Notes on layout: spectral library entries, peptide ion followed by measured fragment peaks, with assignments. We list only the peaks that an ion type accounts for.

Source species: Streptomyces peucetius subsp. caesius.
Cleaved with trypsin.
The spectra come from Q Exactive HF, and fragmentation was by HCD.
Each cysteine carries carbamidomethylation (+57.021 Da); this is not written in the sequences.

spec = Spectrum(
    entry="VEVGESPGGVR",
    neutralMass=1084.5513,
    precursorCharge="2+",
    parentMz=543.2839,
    MZ=[84.0450,102.0553,112.0873,129.1026,157.0970,175.1195,187.0715,201.1237,211.1081,229.1184,243.1459,256.0916,274.1035,286.1406,311.1695,373.1697,388.2311,468.2568,485.2834,572.3154,701.3561,740.3721,758.3793,857.4480,986.4820],
    ab=[5,14,3,11,7,21,11,89,3,100,8,3,5,6,4,3,3,8,32,41,15,3,81,58,5],
    ion=["immonium E-H2O","immonium E","immonium R-NH3","internal VG-CO","internal VG","y1","internal GE","a2","b2-H2O","b2","y5++","internal GES-H2O","internal GES","internal EVG","internal PGGV","internal VGES","y4","y5-NH3","y5","y6","y7","y8-H2O","y8","y9","y10"]
)
ID confidence: high

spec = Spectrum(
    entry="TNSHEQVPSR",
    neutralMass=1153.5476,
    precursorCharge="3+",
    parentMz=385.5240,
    MZ=[84.0451,101.0714,110.0718,112.0881,175.1192,180.1061,216.0963,225.0979,262.1522,267.1109,341.1943,342.1784,354.1436,359.2039,426.7179,440.1931,458.2754,470.2428,482.1973,527.2592,551.2256,552.2104,569.2295,586.3325,697.2822,715.3768],
    ab=[22,5,27,4,37,12,4,23,12,5,7,11,4,100,20,5,10,10,5,7,7,7,8,12,5,31],
    ion=["immonium E-H2O","immonium Q","immonium H","immonium R-NH3","y1","y3++","b2","internal SH","y2","internal HE","y3-H2O","y3-NH3","internal SHE","y3","y7++","b4","y4","y8++","internal SHEQ","y9++","b5-H2O","b5-NH3","b5","y5","b6","y6"]
)
ID confidence: high

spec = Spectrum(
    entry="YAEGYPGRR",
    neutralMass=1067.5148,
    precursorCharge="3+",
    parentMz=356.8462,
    MZ=[84.0448,102.0552,112.0871,136.0758,173.0922,175.1194,187.0706,201.0866,207.1127,234.6371,235.1075,243.1509,258.1075,324.6837,353.1931,371.2135,408.7077,417.7146,453.2332,468.2667,485.2961],
    ab=[4,3,6,100,6,16,2,4,17,6,3,12,5,3,14,2,7,11,20,10,8],
    ion=["immonium E-H2O","immonium E","immonium R-NH3","immonium Y","internal AE-CO","y1","internal EG","internal AE","a2","y4-NH3++","b2","y4++","internal AEG","y5++","y6++","y3-NH3","y7-H2O++","y7++","y8++","y4-NH3","y4"]
)
ID confidence: high

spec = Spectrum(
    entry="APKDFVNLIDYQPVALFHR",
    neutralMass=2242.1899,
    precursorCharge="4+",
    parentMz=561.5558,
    MZ=[175.1191,268.1660,312.1783,407.1559,420.2491,459.2464,559.2919,572.3314,643.3679,658.3521,742.4346,772.4012,839.4901,885.4811],
    ab=[23,28,9,8,10,18,9,11,38,10,11,17,100,13],
    ion=["y1","internal PVA","y2","internal DYQ","y7++","y3","b5","y4","y5","b6","y6","b7","y7","b8"]
)
ID confidence: high

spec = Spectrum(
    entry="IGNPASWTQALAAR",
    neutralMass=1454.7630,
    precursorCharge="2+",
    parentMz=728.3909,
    MZ=[141.1026,143.1179,158.0927,159.0912,169.0973,171.1129,175.1191,212.1025,246.1557,256.1291,285.1551,317.1925,430.2767,436.2193,501.3153,577.3091,586.3118,629.3716,916.5009,985.5188,986.5099,1003.5326,1074.5625,1171.6241],
    ab=[25,6,5,7,30,17,21,9,9,14,18,14,13,13,17,11,21,27,57,6,7,100,27,46],
    ion=["internal PA-CO","a2","y1-NH3","immonium W","internal PA","b2","y1","internal NP","y2","internal PAS","b3","y3","y4","b5-NH3","y5","y11-H2O++","y11++","y6","y8","y9-H2O","y9-NH3","y9","y10","y11"]
)
ID confidence: high

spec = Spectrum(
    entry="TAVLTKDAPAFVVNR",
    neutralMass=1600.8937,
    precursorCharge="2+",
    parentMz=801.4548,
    MZ=[120.0813,145.0974,173.0924,175.1192,185.1651,197.1289,213.1610,215.1401,230.1506,272.1605,345.1786,385.2449,388.2274,468.2827,486.2954,487.3011,558.8135,609.3407,634.3604,665.8796,711.4035,715.4139,729.4132,792.4445,873.4944,988.5212,1116.6201,1217.6625,1330.7483],
    ab=[9,24,85,44,12,7,9,11,22,92,7,12,12,8,7,9,15,10,9,7,7,9,14,10,81,100,47,63,21],
    ion=["immonium F","a2","b2","y1","internal VL-CO","internal LT-H2O","internal VL","internal LT","internal TK","b3","internal TKD","b4","y3","b5-H2O","b5","y4","y10++","y11++","y5","y12++","b7-H2O","y13++","b7","precursor-H2O++","y8","y9","y10","y11","y12"]
)
ID confidence: high